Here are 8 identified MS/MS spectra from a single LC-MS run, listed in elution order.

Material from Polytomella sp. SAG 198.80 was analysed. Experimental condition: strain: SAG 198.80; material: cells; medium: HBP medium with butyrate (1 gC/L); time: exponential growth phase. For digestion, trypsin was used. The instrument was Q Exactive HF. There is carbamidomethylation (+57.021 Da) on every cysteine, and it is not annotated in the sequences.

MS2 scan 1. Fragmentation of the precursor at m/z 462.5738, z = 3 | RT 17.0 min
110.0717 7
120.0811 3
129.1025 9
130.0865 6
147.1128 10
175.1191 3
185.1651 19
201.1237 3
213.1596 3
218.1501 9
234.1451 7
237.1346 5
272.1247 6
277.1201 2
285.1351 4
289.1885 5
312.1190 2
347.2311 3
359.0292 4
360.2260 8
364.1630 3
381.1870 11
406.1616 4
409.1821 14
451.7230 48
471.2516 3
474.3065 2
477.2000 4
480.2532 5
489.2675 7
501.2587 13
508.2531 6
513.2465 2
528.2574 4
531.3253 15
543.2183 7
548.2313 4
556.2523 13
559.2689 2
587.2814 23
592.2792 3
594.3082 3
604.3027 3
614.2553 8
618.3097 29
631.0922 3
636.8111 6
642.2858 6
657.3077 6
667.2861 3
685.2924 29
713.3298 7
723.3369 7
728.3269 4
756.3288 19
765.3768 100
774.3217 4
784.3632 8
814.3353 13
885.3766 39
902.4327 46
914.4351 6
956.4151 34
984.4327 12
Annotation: 147.1128 y(1) +K, 218.1501 y(2) +A, 289.1885 y(3) +A, 360.2260 y(4) +A, 489.2675 y(5) +E, 618.3097 y(6) +E, 765.3768 y(7) +F, 902.4327 y(8) +H, 451.7230 y(8)^2+, 501.2587 y(9)^2+ +V, 587.2814 y(11)^2+ +GD, 636.8111 y(12)^2+ +V, 213.1596 b(2) +LV, 129.1025 y(1)-H2O, 130.0865 y(1)-NH3, 201.1237 y(2)-NH3, 471.2516 y(5)-H2O, 185.1651 a(2), 237.1346 int(VH), 272.1247 int(VGD), 277.1201 int(FE), 285.1351 int(HF), 406.1616 int(FEE), 409.1821 int(GDVH), 477.2000 int(FEEA), 513.2465 int(VHFE), 543.2183 int(HFEE), 110.0717 imm H, 120.0811 imm F
Rank 1: LVGDVHFEEAAAK
Confidence: confident
Competing matches: none in contention

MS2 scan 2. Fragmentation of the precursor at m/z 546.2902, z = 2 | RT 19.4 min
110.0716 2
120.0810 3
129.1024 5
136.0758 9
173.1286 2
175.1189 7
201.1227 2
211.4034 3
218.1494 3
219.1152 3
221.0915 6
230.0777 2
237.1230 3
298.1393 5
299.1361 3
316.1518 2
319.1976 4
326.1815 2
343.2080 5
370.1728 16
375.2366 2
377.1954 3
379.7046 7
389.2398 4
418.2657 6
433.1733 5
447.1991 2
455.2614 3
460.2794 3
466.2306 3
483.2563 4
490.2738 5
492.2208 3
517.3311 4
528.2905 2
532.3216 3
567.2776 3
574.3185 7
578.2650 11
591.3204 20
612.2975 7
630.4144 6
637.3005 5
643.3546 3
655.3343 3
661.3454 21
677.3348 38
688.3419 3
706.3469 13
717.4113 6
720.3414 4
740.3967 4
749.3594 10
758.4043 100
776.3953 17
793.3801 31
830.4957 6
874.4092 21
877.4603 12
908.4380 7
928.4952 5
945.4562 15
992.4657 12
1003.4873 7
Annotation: 389.2398 y(3) +LEK, 460.2794 y(4) +A, 574.3185 y(5) +N, 661.3454 y(6) +S, 758.4043 y(7) +P, 379.7046 y(7)^2+, 928.4952 y(9) +GI, 221.0915 b(2) +YG, 945.4562 b(9), 129.1024 y(1)-H2O, 740.3967 y(7)-H2O, 299.1361 int(PSN), 370.1728 int(PSNA), 483.2563 int(PSNAL), 612.2975 int(PSNALE), 136.0758 imm Y
Rank 1: YGIPSNALEK
Confidence: confident
Competing matches: none in contention

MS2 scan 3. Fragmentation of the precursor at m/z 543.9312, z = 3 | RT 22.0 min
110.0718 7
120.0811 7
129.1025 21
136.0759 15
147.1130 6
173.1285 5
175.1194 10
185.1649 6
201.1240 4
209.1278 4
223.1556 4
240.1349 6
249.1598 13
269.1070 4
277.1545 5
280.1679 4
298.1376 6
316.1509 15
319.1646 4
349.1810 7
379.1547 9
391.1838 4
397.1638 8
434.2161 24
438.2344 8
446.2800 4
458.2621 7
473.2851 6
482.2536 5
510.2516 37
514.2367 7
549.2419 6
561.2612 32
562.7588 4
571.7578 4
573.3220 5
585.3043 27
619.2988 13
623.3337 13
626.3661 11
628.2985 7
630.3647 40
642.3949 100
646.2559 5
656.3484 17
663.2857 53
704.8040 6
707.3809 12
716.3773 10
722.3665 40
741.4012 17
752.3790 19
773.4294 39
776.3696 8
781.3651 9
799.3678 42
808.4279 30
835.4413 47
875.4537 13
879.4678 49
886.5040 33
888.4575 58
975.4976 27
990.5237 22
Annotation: 147.1130 y(1) +K, 438.2344 y(4) +AGY, 585.3043 y(5) +F, 722.3665 y(6) +H, 835.4413 y(7) +I, 129.1025 y(1)-H2O, 240.1349 b(2)-H2O, 514.2367 b(8)-H2O^2+, 110.0718 imm H, 120.0811 imm F, 136.0759 imm Y
Rank 1: EKYDCVIHFAGYK
Confidence: fairly confident
Competing matches: none in contention

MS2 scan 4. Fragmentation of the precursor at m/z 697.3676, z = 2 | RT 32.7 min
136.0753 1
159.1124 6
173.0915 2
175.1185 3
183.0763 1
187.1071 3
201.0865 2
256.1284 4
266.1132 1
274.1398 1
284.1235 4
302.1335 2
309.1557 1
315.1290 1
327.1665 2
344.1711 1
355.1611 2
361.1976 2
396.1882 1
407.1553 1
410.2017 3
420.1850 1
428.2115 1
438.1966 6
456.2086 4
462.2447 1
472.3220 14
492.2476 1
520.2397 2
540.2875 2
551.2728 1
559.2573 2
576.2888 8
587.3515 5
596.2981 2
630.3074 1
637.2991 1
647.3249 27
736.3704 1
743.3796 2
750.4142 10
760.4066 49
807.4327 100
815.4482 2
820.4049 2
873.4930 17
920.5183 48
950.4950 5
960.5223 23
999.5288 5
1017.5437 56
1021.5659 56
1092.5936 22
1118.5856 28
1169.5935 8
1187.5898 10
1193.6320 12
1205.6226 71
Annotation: 175.1185 y(1) +R, 472.3220 y(4) +AIL, 587.3515 y(5) +D, 750.4142 y(6) +Y, 807.4327 y(7) +G, 920.5183 y(8) +I, 1021.5659 y(9) +T, 1092.5936 y(10) +A, 201.0865 b(2) +EA, 302.1335 b(3) +T, 183.0763 b(2)-H2O, 284.1235 b(3)-H2O, 355.1611 b(4)-H2O, 456.2086 b(5)-H2O, 173.0915 a(2), 274.1398 a(3), 407.1553 int(GYDA), 136.0753 imm Y
Rank 1: EATATIGYDAILR
Confidence: confident
Competing matches: none in contention

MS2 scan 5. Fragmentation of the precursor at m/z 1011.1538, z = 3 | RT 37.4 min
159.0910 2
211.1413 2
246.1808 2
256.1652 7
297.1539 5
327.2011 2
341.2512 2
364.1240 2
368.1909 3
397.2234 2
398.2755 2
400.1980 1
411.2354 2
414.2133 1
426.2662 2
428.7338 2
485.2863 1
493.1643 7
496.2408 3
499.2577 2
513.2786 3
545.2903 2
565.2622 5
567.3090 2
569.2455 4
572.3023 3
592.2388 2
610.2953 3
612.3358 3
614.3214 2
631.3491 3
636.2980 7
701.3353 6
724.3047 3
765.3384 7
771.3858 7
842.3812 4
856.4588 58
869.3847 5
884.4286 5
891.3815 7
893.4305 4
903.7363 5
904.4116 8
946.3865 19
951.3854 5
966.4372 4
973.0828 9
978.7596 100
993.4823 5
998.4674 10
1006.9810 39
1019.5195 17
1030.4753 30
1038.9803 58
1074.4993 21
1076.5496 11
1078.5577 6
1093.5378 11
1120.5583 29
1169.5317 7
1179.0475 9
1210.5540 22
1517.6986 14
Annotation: 246.1808 y(2) +VK, 565.2622 y(5) +GM(ox)D, 636.2980 y(6) +A, 765.3384 y(7) +E, 893.4305 y(8) +K, 1093.5378 y(10) +SL, 1038.9803 y(19)^2+, 1074.4993 y(20)^2+ +A, 1210.5540 y(23)^2+ +GSQ, 256.1652 b(3) +VGV, 426.2662 b(5) +IG, 572.3023 y(6)-CH4SO, 1006.9810 y(19)-CH4SO^2+, 1030.4753 y(19)-NH3^2+, 398.2755 a(5), 297.1539 int(QAP), 327.2011 int(GVIG), 368.1909 int(QAPA), 414.2133 int(IGWG), 159.0910 imm W
Rank 1: VGVIGWGSQAPAQAQNMQDSLKEAGM(ox)DVK
Confidence: fairly confident
Competing matches: none in contention

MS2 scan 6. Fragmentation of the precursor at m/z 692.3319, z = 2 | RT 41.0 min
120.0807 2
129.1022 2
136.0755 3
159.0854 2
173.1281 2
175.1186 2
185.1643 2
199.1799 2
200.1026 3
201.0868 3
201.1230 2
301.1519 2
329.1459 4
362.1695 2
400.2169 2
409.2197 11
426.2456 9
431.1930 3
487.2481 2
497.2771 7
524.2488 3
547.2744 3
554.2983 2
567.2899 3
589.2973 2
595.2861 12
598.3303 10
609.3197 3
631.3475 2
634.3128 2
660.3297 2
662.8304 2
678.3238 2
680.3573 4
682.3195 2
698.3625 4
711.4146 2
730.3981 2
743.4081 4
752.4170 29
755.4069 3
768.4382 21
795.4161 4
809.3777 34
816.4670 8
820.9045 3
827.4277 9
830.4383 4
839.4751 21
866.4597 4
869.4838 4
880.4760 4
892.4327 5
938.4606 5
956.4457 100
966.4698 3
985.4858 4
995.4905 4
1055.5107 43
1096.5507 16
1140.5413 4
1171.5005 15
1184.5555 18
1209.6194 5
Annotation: 175.1186 y(1) +R, 409.2197 y(3) +SF, 524.2488 y(4) +D, 595.2861 y(5) +A, 809.3777 y(7) +DV, 956.4457 y(8) +F, 1055.5107 y(9) +V, 1184.5555 y(10) +E, 200.1026 b(3) +GAA, 329.1459 b(4) +E, 301.1519 a(4), 201.0868 int(AE), 362.1695 int(VFD), 120.0807 imm F
Rank 1: GAAEVFDVADSFR
Confidence: confident
Competing matches: none in contention

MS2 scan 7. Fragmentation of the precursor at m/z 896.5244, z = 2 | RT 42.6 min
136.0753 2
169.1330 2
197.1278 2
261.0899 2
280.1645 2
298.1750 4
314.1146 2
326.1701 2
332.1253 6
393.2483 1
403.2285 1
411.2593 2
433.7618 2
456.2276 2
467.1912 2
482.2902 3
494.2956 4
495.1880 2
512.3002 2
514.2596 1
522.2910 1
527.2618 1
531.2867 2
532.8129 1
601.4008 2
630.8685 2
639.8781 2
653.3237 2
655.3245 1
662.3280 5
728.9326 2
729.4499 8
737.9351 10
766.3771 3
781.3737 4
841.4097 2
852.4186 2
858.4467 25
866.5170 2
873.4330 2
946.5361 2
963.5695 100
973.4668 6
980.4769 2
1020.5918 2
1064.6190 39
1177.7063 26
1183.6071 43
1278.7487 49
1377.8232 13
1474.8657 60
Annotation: 601.4008 y(5), 866.5170 y(7) +HQ, 963.5695 y(8) +P, 482.2902 y(8)^2+, 1064.6190 y(9) +T, 532.8129 y(9)^2+, 1177.7063 y(10) +L, 1278.7487 y(11) +T, 639.8781 y(11)^2+, 1377.8232 y(12) +V, 1474.8657 y(13) +P, 737.9351 y(13)^2+, 946.5361 y(8)-NH3, 630.8685 y(11)-H2O^2+, 728.9326 y(13)-H2O^2+, 169.1330 int(PV-CO), 197.1278 int(PV), 280.1645 int(PVT-H2O), 298.1750 int(PVT), 411.2593 int(IPVT)
Rank 1: FGIPVTLTPHQSIILR
Confidence: confident
Competing matches: none in contention
Likely also present: EMAYIPLDPVMQAQGK (2+, m/z 895.94): 261.0899 b(2), 332.1253 b(3), 403.2285 y(4), 495.1880 b(4), 531.2867 y(5), 662.3280 y(6), 858.4467 y(8), 1183.6071 y(11)

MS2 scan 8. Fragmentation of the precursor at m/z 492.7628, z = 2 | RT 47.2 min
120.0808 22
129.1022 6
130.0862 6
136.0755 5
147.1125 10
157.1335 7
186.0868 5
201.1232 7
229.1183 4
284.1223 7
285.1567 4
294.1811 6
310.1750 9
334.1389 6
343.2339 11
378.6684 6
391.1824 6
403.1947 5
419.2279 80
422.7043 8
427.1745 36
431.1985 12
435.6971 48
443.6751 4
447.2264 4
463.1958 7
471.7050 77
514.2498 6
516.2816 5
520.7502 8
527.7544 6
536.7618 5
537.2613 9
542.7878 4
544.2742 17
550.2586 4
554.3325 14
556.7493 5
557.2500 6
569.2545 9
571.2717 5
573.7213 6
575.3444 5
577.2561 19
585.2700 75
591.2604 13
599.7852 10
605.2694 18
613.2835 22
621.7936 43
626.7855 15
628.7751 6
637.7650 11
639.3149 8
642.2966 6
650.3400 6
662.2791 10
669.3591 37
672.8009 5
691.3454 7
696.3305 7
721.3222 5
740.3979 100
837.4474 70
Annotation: 147.1125 y(1) +K, 294.1811 y(2) +F, 554.3325 y(4) +FL, 669.3591 y(5) +D, 740.3979 y(6) +A, 837.4474 y(7) +P, 419.2279 y(7)^2+, 691.3454 b(6), 129.1022 y(1)-H2O, 130.0862 y(1)-NH3, 284.1223 int(PAD), 334.1389 int(ADF), 447.2264 int(ADFL), 544.2742 int(PADFL), 120.0808 imm F
Rank 1: FPADFLFK
Confidence: confident
Competing matches: none in contention